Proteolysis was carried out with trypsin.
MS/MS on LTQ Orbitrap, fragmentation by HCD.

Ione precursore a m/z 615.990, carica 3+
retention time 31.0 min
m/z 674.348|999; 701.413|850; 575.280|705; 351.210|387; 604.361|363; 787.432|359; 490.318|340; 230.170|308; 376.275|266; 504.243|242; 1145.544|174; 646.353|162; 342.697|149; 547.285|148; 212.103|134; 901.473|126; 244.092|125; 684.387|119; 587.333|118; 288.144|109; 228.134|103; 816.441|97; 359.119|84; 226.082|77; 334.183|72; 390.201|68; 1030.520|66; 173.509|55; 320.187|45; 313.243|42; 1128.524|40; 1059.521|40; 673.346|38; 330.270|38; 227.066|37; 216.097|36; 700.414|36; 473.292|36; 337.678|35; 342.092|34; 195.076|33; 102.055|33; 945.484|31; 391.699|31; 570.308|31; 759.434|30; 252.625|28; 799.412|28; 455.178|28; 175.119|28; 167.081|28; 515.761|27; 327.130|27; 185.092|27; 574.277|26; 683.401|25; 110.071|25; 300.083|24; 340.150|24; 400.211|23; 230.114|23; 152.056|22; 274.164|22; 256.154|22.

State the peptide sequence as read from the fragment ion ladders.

The precursor has m/z 615.990 and charge 3+, which gives a neutral mass of 1844.948 Da.

y ladder, starting at 19.018 for water plus a proton, read from the C-terminus:
y1 376.275: +357.257 = K(+229.16)
y2 490.318: +114.043 = N
y3 604.361: +114.043 = N
y4 701.413: +97.052 = P
y5 816.441: +115.028 = D
y6 945.484: +129.043 = E
y7 1059.521: +114.037 = N
Going from the last y ion to the whole peptide (MH+): 786.43 = residues not identified by this step

b series, N-terminal residue first, counted from a proton (1.007):
b1 390.201: +389.194 = C(+57.02) with the terminal +229.16
b2 504.243: +114.042 = N
b3 575.280: +71.037 = A
b4 674.348: +99.068 = V
b5 787.432: +113.084 = L/I
b6 901.473: +114.041 = N
b7 1030.520: +129.047 = E
b8 1145.544: +115.024 = D

The spectrum is assigned to [TMT6plex]-C[Carbamidomethyl]NAVINEDPNNK[TMT6plex], calculated mass 1844.946 Da. Note that the steps do not separate L from I.

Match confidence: firm, 99%
Peaks accounted for: b4 674.348 | y4 701.413 | b3 575.280 | y4(2+) 351.210 | y3 604.361 | b5 787.432 | y2 490.318 | cleaved tag 230.170 | y1 376.275 | b2 504.243 | b8 1145.544 | a4 646.353 | y4-NH3(2+) 342.697 | a3 547.285 | internal PN 212.103 | b6 901.473 | internal NE 244.092 | y4-NH3 684.387 | y3-NH3 587.333 | internal IN 228.134 | y5 816.441 | internal NED 359.119 | internal NE-H2O 226.082 | b1 390.201 | b7 1030.520 | b8-NH3 1128.524 | y7 1059.521 | internal NE-CO 216.097 | y2-NH3 473.292 | imm. E 102.055 | y6 945.484 | a5 759.434 | y5-NH3 799.412 | internal DPN 327.130 | y4-H2O 683.401 | y5-NH3(2+) 400.211